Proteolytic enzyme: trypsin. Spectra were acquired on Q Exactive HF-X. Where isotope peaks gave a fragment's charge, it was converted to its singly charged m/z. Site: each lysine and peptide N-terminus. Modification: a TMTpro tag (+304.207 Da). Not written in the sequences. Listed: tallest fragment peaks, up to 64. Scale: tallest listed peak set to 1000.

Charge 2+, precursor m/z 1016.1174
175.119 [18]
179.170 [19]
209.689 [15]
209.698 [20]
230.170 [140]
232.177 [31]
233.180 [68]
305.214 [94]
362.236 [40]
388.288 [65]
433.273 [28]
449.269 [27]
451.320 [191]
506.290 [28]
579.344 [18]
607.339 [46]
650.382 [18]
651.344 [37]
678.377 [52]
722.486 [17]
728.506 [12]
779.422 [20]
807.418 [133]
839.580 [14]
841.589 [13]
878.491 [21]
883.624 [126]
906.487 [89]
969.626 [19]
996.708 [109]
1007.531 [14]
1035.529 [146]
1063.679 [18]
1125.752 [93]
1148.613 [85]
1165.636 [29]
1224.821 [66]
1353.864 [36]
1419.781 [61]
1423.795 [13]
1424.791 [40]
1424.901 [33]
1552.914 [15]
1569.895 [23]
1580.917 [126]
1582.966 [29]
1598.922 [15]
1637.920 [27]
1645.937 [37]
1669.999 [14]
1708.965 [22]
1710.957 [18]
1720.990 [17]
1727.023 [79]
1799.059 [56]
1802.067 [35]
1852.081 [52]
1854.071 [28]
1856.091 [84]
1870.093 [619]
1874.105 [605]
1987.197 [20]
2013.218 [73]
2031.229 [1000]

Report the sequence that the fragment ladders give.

The neutral mass calculated from the precursor m/z 1016.1174 and charge 2+ is 2030.220 Da.

The y series goes from the C-terminus, and its starting value is water plus a proton (19.018):
y1 451.320: +432.302 = K(+304.21)
y2 883.624: +432.304 = K(+304.21)
y3 996.708: +113.084 = L/I
y4 1125.752: +129.044 = E
y5 1224.821: +99.069 = V
y6 1353.864: +129.043 = E
y7 1424.901: +71.037 = A
y9 1582.966: +158.065 = a gap that could be A + S, or G + T
y10 1669.999: +87.033 = S
Going from the last y ion to the whole peptide (MH+): 361.23 = G with the terminal +304.21

b series | from N-terminus | start H+ (1.007):
b1 362.236: +361.229 = G with the terminal +304.21
b2 449.269: +87.033 = S
b3 506.290: +57.021 = G
b4 607.339: +101.049 = T
b5 678.377: +71.038 = A
b6 807.418: +129.041 = E
b7 906.487: +99.069 = V
b8 1035.529: +129.042 = E
b9 1148.613: +113.084 = L/I
b10 1580.917: +432.304 = K(+304.21)
The whole peptide (MH+ - H2O) lies 432.30 above the last b ion, matching K(+304.21)

The matching peptide is GSGTAEVELKK; 2030.219 Da is its calculated mass. Caveat: nothing in these steps tells L from I.

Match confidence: 99%
Assignments: 305.214 whole tag, 362.236 b1, 449.269 b2, 451.320 y1, 506.290 b3, 579.344 a4, 607.339 b4, 650.382 a5, 678.377 b5, 779.422 a6, 807.418 b6, 878.491 a7, 883.624 y2, 906.487 b7, 996.708 y3, 1007.531 a8, 1035.529 b8, 1125.752 y4, 1148.613 b9, 1224.821 y5, 1353.864 y6, 1424.901 y7, 1552.914 a10, 1580.917 b10, 1582.966 y9, 1669.999 y10, 2031.229 prec